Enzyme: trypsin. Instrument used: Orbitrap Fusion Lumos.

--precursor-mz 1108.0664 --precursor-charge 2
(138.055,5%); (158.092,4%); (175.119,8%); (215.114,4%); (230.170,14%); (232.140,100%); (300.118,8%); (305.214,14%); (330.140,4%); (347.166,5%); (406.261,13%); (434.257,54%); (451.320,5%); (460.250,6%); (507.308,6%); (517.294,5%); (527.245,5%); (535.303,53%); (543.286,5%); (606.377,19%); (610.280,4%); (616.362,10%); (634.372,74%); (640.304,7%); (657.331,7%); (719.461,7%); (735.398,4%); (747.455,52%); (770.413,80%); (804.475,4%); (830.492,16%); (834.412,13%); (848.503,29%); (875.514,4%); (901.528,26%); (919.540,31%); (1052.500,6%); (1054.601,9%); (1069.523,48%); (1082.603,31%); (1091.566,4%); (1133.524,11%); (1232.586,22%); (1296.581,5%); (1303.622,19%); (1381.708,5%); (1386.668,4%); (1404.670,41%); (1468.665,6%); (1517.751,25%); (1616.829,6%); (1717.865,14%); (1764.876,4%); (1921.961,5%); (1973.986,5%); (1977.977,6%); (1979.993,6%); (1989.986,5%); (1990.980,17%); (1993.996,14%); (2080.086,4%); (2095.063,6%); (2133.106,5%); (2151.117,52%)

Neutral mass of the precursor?
Applying (m/z − 1.00728) × 2 yields 2214.118 Da.

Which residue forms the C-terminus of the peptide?
Arginine (R)

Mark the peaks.
y(1) +R (175.119), y(2) +G (232.140), y(3) +D (347.166), y(4) +I (460.250), y(7) +LNM(+15.99) (834.412), y(10) +PSD (1133.524), y(11) +Y (1296.581), y(13) +TA (1468.665), b(1) +(+304.21)-E (434.257), b(2) +T (535.303), b(3) +V (634.372), b(4) +I (747.455), b(5) +T (848.503), b(6) +A (919.540), b(7) +Y (1082.603), b(10) +PSD (1381.708), y(1)-NH3 (158.092), y(2)-NH3 (215.114), y(3)-NH3 (330.140), y(5)-CH4SO (543.286), y(6)-CH4SO (657.331), y(7)-CH4SO (770.413), y(10)-CH4SO (1069.523), y(11)-CH4SO (1232.586), y(12)-CH4SO (1303.622), y(13)-CH4SO (1404.670), y(14)-CH4SO (1517.751), y(15)-CH4SO (1616.829), y(16)-CH4SO (1717.865), b(2)-H2O (517.294), b(3)-H2O (616.362), b(5)-H2O (830.492), b(6)-H2O (901.528), a(1) (406.261), a(2) (507.308), a(3) (606.377), a(4) (719.461), a(7) (1054.601), PSD internal (300.118), PSDLN internal (527.245), whole tag (305.214)

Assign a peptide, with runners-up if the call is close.
  (+304.21)-ETVITAYPSDLNM(+15.99)IDGR - 0.99

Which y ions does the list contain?
y1, y2, y3, y4, y7, y10, y11 and y13.

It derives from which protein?
Tensin-3 (Tns3, Q5SSZ5), residues 810 to 826.

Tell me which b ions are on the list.
b1, b2, b3, b4, b5, b6, b7 and b10.

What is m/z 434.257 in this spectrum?
It is b(1) at m/z 434.257: the first residue (E), charge 1+.